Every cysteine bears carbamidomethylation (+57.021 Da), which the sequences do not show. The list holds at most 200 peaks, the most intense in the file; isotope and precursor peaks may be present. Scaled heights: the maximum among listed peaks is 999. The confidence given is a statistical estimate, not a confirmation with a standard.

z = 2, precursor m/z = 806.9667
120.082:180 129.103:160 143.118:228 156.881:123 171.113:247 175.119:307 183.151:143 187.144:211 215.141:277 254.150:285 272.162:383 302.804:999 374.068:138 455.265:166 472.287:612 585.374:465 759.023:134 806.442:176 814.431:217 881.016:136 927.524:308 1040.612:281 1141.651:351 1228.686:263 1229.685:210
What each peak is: y1 +R 175.119, y4 +PIS 472.287, y5 +L 585.374, y7 +ND 814.431, y8 +L 927.524, y9 +L 1040.612, y11 +ST 1228.686, b2 +GL 171.113, b3 +T 272.162, b11 1141.651, y4-17 455.265, b3-18 254.150, a2 143.118, internal-LT-28 187.144, internal-LT 215.141, y11 M+1 1229.685
ID: GLTLSTLLNDLPISR (firm)
Modifications: none
Formula: C71H125N19O23
Monoisotopic mass: 1611.9196 Da
Mass error: -0.4 ppm
Share of listed intensity explained: 69%
Bonds covered: 9 of 14
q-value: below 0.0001
Taxon: Proteus mirabilis
Observed mass: 1611.919 Da

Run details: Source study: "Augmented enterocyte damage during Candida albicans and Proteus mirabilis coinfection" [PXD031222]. Species listed for the study: Candida albicans and Proteus mirabilis HI4320. The sample: strain: HI4320; medium: KBM cell culture medium; treatment: none (unconditioned medium); time: 5 h. Proteolysis: trypsin. MS/MS acquired on Q Exactive HF.